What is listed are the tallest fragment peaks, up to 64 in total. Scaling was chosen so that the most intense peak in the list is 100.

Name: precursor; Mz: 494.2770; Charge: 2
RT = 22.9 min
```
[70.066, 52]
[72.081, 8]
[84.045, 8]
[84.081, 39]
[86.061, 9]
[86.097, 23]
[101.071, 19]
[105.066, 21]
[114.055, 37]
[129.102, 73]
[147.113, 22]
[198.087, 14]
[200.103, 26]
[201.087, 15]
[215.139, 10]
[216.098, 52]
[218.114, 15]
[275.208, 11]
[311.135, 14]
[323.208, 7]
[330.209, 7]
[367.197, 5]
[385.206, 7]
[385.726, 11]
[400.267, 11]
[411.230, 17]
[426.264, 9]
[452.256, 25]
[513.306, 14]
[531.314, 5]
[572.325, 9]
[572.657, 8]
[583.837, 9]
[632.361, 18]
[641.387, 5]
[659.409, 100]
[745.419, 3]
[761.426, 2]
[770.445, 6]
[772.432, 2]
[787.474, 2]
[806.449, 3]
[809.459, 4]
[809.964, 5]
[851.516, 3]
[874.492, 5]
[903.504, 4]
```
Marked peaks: 147.113 [y1], 275.208 [y2], 659.409 [y6], 330.209 [y6++], 787.474 [y7], 874.492 [y8], 114.055 [b1], 201.087 [b2], 129.102 [y1-H2O], 770.445 [y7-NH3], 385.726 [y7-NH3++], 311.135 [b3-H2O], 86.061 [a1], 198.087 [int SQ-H2O], 216.098 [int SQ], 385.206 [int PSSL], 513.306 [int PSSLK], 70.066 [immonium P], 84.045 [immonium Q-NH3], 84.081 [immonium K-NH3], 86.097 [immonium L/I], 101.071 [immonium Q]
Sequence: [+42.0106]-ASQPSSLKK - 99%
Modifications: acetylation on the N-terminus | Chemical formula: C42H74N12O15 | Mass error: -0.2 ppm | Cleavages seen: 5 of 8 | Organism: Mus musculus | Order taken from the database: P4-L7

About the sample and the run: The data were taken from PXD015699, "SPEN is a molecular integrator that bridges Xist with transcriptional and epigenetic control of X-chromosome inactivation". Species: Mus musculus. Recorded for this sample: material: nuclear extract; extract: GFP-trap immunoprecipitate. Protease for the digest: trypsin. Acquisition details: instrument Q Exactive HF-X, fragmentation HCD.